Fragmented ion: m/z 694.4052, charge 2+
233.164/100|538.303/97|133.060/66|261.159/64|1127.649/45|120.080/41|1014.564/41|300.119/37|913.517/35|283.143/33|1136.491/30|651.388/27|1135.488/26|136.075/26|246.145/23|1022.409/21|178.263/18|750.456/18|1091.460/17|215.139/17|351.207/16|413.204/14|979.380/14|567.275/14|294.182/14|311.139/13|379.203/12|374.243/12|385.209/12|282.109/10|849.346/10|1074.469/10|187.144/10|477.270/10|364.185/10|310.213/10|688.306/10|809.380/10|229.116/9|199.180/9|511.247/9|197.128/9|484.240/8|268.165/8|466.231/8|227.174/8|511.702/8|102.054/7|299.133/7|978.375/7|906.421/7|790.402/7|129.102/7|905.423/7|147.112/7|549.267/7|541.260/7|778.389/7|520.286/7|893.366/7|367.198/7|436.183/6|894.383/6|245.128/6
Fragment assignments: 147.112 is y1+ +K | 294.182 is y2+ +F | 538.303 is y4+ +PF | 651.388 is y5+ +L | 750.456 is y6+ +V | 913.517 is y7+ +Y | 1014.564 is y8+ +T | 1127.649 is y9+ +L | 261.159 is b2+ +FI | 374.243 is b3+ +L | 129.102 is y1-H2O+ | 233.164 is a2+ | 187.144 is internal LT-CO | 197.128 is internal LT-H2O | 199.180 is internal IL-CO | 215.139 is internal LT | 227.174 is internal IL | 245.128 is internal PF | 310.213 is internal VLP | 364.185 is internal TYV | 477.270 is internal LTYV | 120.080 is F immonium | 136.075 is Y immonium
Peptide: FILTYVLPFFK (99%)
Calculated mass: 1386.7951 Da
Matched intensity: 52%
Backbone bonds with an ion: 8 of 10

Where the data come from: Conditions of this sample: organism: Saccharomyces cerevisiae. Proteins were subjected to digestion with trypsin. Tandem mass spectra were obtained by HCD.